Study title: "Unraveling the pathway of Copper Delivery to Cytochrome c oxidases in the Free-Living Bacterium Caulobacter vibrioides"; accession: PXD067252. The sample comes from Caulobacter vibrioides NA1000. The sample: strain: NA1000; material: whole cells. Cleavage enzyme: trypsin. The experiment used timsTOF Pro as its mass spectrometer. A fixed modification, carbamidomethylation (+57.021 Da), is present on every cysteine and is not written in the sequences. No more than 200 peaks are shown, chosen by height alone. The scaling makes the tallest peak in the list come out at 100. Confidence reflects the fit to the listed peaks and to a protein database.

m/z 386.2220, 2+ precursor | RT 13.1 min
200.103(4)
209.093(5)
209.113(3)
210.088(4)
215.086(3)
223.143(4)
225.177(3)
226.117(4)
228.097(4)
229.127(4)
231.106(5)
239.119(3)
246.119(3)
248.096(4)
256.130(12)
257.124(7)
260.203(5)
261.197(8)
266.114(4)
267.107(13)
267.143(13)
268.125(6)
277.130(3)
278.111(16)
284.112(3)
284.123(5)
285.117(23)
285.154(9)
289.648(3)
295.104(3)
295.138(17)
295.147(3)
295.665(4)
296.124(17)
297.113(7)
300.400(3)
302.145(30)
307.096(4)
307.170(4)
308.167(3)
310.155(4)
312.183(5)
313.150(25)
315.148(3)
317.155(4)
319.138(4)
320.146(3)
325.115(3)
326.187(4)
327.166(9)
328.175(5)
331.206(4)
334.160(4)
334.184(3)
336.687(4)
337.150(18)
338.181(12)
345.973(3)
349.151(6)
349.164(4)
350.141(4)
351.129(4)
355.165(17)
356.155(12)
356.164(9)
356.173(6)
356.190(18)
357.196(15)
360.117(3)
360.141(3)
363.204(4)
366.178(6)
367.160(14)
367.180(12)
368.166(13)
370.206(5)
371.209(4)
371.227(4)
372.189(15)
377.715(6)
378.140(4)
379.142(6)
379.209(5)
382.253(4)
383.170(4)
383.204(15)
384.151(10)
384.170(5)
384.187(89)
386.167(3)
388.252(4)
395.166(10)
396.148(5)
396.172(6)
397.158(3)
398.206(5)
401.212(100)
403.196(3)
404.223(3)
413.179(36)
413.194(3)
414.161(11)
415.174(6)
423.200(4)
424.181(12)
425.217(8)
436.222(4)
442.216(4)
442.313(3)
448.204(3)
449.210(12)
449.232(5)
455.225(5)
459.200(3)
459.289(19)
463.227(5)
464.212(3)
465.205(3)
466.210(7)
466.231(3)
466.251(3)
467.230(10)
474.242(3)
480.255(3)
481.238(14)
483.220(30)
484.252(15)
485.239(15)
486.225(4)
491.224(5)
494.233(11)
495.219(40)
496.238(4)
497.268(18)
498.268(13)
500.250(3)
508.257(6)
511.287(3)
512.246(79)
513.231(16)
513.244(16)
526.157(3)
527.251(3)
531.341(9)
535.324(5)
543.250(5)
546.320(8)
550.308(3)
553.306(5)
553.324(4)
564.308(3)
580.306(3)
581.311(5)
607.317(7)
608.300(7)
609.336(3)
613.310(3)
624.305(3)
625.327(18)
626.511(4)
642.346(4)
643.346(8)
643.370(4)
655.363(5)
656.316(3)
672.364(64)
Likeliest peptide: VGS(-h2o)SAQIK
Match confidence: 0.80
Other contenders: VGSS(-h2o)AQIK 0.05
Protein match: ATP synthase subunit alpha (atpA, B8H5I2)
Precursor neutral mass: 770.429 Da
Marked peaks for the first candidate:
| m/z | ion |
|---|---|
| 210.088 | int. S(-h2o)SA-H2O |
| 226.117 | b(3) |
| 228.097 | int. S(-h2o)SA |
| 285.117 | int. GS(-h2o)SA |
| 285.154 | a(4) |
| 295.138 | b(4)-H2O |
| 313.150 | b(4) |
| 328.175 | y(7)-NH3++ |
| 336.687 | y(7)++ |
| 356.155 | int. S(-h2o)SAQ |
| 356.190 | a(5) |
| 366.178 | b(5)-H2O |
| 371.227 | y(3)-NH3 |
| 384.187 | b(5) |
| 388.252 | y(3) |
| 459.289 | y(4) |
| 484.252 | a(6) |
| 494.233 | b(6)-H2O |
| 495.219 | b(6)-NH3 |
| 512.246 | b(6) |
| 546.320 | y(5) |
| 607.317 | b(7)-H2O |
| 608.300 | b(7)-NH3 |
| 625.327 | b(7) |
| 672.364 | y(7) |